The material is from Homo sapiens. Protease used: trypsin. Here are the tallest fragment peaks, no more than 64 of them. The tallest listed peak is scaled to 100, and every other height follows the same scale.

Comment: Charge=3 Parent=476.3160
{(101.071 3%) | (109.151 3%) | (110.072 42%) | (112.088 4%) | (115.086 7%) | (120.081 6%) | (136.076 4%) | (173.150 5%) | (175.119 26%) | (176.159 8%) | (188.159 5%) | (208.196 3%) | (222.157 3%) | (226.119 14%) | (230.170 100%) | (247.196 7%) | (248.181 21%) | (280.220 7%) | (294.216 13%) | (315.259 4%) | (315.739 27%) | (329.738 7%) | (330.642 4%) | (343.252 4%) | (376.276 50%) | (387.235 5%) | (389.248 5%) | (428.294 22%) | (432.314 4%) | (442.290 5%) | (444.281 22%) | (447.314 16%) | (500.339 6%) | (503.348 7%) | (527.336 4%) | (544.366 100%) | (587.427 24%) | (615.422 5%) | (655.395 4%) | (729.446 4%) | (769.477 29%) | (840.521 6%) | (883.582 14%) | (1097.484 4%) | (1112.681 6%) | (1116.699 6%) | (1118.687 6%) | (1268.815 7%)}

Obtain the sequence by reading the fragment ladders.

For precursor m/z 476.3160 and charge 3+: neutral mass 1425.926 Da.

With water plus a proton (19.018) as the starting point, the y ladder from the C-terminus reads:
y1 376.276: +357.258 = K(+229.16)
y2 447.314: +71.038 = A
y3 544.366: +97.052 = P
y5 769.477: +225.111 = a gap consistent with P + Q
y6 840.521: +71.044 = A
From the end of the y ladder to the whole peptide (MH+): 586.41 = K(+229.16) with the terminal +229.16

Series: b; read from: N-terminus; start: a proton (1.007):
b1 587.427: +586.420 = K(+229.16) with the terminal +229.16
b ion 883.582: +296.155 = an unread stretch
(MH+ - H2O) less the final b ion: 525.34 = an unread stretch

So far the sequence reads [+229.1629]-K[+229.1629]A(225.111 Da)PAK[+229.1629], with masses in place of the unread parts.

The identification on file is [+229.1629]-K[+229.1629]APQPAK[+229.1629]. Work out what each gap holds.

The gap of 225.111 is PQ, calculated 225.111.
Total: 1425.928 Da calculated, 1425.926 Da from the precursor.

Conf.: high, 98%
Peak annotations: 230.170 -> whole tag | 544.366 -> y3 | 376.276 -> y1 | 769.477 -> y5 | 587.427 -> b1 | 447.314 -> y2 | 883.582 -> b4 | 294.216 -> b1^2+ | 329.738 -> b2^2+ | 840.521 -> y6 | 442.290 -> b4^2+ | 655.395 -> y4-NH3 | 527.336 -> y3-NH3 | 101.071 -> imm. Q